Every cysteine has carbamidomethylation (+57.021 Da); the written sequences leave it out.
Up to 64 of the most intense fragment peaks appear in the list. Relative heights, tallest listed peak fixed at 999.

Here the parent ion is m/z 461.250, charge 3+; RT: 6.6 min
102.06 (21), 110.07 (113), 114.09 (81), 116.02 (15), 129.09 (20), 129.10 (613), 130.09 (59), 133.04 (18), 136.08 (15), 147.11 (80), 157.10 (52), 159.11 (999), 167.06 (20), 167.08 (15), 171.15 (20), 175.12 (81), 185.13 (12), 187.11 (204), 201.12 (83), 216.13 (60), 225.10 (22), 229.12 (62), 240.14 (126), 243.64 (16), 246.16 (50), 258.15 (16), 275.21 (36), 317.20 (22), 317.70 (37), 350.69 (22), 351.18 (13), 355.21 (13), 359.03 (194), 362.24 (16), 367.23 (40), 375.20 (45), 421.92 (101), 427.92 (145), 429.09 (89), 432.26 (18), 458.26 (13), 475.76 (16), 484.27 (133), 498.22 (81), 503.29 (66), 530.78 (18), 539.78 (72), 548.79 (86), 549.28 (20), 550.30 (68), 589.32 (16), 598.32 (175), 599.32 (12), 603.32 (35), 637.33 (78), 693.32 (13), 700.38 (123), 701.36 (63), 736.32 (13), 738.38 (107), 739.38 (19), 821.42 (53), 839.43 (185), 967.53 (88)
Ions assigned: 147.11 y1 | 275.21 y2 | 362.24 y3 | 550.30 y5 | 637.33 y6 | 738.38 y7 | 839.43 y8 | 967.53 y9 | 484.27 y9++ | 548.79 y10++ | 598.32 y11++ | 187.11 b2 | 129.10 y1-H2O | 130.09 y1-NH3 | 821.42 y8-H2O | 475.76 y9-NH3++ | 539.78 y10-H2O++ | 589.32 y11-H2O++ | 159.11 a2 | 201.12 int(VE-CO) | 216.13 int(SK) | 229.12 int(VE) | 240.14 int(EK-H2O) | 258.15 int(EK) | 458.26 int(VEKT) | 102.06 imm(E)
Likeliest peptide: SVVEKTTSGMSKK
Confidence: high, 99%
Could also be: none
Modified residues: none | Molecular formula: C57H104N16O21S | Calculated mass: 1380.7283 Da | Matched intensity: 66% | Precursor neutral mass: 1380.728 Da | Order taken from the database: S1-V2, G9-M10
Looks chimeric with: HSICPSPGNKER, charge 3, m/z 461.23; its peaks: 175.12 y1 | 225.10 b2 | 432.26 y3 | 498.22 b4 | 603.32 y5 | 700.38 y6

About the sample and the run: This sample is of Homo sapiens origin. Protein cleavage by trypsin. Tandem mass spectra were obtained by HCD.